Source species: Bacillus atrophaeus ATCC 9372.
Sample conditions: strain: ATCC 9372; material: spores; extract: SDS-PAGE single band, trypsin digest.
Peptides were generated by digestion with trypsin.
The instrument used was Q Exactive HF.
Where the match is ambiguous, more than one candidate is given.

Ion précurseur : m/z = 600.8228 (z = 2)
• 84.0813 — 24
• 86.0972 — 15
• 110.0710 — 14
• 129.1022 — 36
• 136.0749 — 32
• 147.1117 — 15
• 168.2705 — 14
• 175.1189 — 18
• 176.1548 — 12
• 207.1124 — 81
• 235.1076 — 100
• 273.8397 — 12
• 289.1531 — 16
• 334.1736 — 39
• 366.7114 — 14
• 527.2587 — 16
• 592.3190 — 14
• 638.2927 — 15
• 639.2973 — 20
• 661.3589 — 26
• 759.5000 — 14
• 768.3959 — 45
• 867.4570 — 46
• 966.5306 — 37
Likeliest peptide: AYVVLQNHEK
Match confidence: very strong, 99%
Formula: C54H85N15O16
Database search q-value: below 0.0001
Source protein: Acyl-coenzyme A synthetase (BATR1942_12515, A0ABM5LZX6)
Position in protein: 462-471
Species: Bacillus atrophaeus
Order not fixed by the main ion series: A1-Y2, L5-Q6, N7-E9
Fragment annotation: 147.1117 y1 +K, 527.2587 y4 +NHE, 768.3959 y6 +LQ, 867.4570 y7 +V, 966.5306 y8 +V, 235.1076 b2 +AY, 334.1736 b3 +V, 129.1022 y1-H2O, 207.1124 a2, 84.0813 K-NH3 immonium, 86.0972 L/I immonium, 110.0710 H immonium, 136.0749 Y immonium